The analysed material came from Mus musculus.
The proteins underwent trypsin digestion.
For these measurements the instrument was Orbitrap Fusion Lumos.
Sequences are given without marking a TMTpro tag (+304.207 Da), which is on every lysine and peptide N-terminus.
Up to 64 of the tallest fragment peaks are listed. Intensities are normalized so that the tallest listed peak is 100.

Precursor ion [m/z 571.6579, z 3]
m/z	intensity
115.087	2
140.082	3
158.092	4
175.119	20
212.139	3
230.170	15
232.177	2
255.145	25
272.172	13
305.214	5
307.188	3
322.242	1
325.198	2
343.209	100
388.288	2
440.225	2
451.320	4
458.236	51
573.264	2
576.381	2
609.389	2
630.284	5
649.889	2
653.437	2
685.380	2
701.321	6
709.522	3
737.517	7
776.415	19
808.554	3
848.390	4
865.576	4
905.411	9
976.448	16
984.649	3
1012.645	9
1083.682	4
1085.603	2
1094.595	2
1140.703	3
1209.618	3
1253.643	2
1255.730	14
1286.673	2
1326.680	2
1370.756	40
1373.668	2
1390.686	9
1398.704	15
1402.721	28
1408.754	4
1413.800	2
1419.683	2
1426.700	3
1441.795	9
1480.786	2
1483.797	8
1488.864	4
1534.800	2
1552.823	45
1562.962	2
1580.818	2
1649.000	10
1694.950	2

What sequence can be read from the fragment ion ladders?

A neutral mass of 1711.952 Da follows from the precursor at m/z 571.6579 with charge 3+.

y series (read from the C-terminus; start 19.018, water plus a proton):
y1 175.119: +156.101 = R
y2 272.172: +97.053 = P
y3 343.209: +71.037 = A
y4 458.236: +115.027 = D
y5 573.264: +115.028 = D
y6 630.284: +57.020 = G
y7 701.321: +71.037 = A
y8 848.390: +147.069 = F
y9 905.411: +57.021 = G
y10 976.448: +71.037 = A
Interval from the last y ion to the full peptide (MH+): 736.51 = K(+304.21) with the terminal +304.21

b-ion ladder, read starting at the N-terminus, from a single proton (1.007):
b1 737.517: +736.510 = K(+304.21) with the terminal +304.21
b2 808.554: +71.037 = A
b3 865.576: +57.022 = G
b4 1012.645: +147.069 = F
b5 1083.682: +71.037 = A
b6 1140.703: +57.021 = G
b7 1255.730: +115.027 = D
b8 1370.756: +115.026 = D
b9 1441.795: +71.039 = A
Final b -> MH+ less water: 253.15 = a gap, perhaps P + R

Record: peptide KAGFAGDDAPR, matched; mass 1711.950 Da, calculated.

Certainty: 99%
Fragment matches: [(175.119, "y1"), (272.172, "y2"), (343.209, "y3"), (458.236, "y4"), (573.264, "y5"), (630.284, "y6"), (701.321, "y7"), (848.390, "y8"), (905.411, "y9"), (976.448, "y10"), (737.517, "b1"), (808.554, "b2"), (865.576, "b3"), (1012.645, "b4"), (1083.682, "b5"), (1140.703, "b6"), (1255.730, "b7"), (1370.756, "b8"), (1441.795, "b9"), (158.092, "y1-NH3"), (255.145, "y2-NH3"), (325.198, "y3-H2O"), (440.225, "y4-H2O"), (709.522, "a1"), (984.649, "a4"), (1413.800, "a9"), (305.214, "intact tag")]